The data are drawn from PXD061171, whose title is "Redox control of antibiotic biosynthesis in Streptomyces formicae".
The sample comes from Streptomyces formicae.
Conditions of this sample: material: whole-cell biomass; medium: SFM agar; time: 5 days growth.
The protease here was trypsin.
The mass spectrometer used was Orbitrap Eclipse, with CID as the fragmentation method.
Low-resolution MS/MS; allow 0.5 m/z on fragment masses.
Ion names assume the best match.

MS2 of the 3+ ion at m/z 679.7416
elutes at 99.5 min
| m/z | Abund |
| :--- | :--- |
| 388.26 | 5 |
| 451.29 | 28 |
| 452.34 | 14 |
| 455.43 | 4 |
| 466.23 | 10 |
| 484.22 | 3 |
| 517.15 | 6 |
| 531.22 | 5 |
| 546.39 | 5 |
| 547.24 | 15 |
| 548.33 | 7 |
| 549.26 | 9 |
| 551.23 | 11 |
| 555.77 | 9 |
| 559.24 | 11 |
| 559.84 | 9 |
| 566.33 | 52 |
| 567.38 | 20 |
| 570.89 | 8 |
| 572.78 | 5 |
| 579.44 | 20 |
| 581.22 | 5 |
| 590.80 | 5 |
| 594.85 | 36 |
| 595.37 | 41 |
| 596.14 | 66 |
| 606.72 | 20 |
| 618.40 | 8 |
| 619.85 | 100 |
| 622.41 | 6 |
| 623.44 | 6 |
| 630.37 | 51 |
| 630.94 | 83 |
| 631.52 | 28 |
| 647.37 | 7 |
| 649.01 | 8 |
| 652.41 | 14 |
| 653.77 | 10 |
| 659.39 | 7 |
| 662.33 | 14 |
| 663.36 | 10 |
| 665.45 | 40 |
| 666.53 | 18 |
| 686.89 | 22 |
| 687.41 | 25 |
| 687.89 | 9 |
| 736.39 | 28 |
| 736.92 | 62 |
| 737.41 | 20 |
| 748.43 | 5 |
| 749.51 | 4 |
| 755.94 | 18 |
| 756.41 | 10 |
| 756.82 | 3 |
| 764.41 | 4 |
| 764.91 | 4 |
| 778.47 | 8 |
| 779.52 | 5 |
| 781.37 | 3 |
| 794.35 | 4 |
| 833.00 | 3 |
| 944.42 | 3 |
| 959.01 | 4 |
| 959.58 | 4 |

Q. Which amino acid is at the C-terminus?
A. K (lysine).

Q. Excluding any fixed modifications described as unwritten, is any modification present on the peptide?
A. Yes, specifically a TMTpro tag on the N-terminus and a TMTpro tag on K13.

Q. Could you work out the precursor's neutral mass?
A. Evaluating 3 × (m/z − 1.00728) gives 2036.203 Da.

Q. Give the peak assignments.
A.
- y1, 451.29
- y2, 566.33
- y3, 665.45
- y4, 778.47
- b2, 546.39
- b3, 659.39
- b7++, 559.24
- b8++, 594.85
- b9++, 630.37
- b10++, 686.89
- b11++, 736.92
- y2-NH3, 549.26
- y3-H2O, 647.37
- y2 isotope, 567.38
- y3 isotope, 666.53

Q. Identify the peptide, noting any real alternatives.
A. (tmtpro)-QIISEELAAIVDK(tmtpro) (confidence 99%)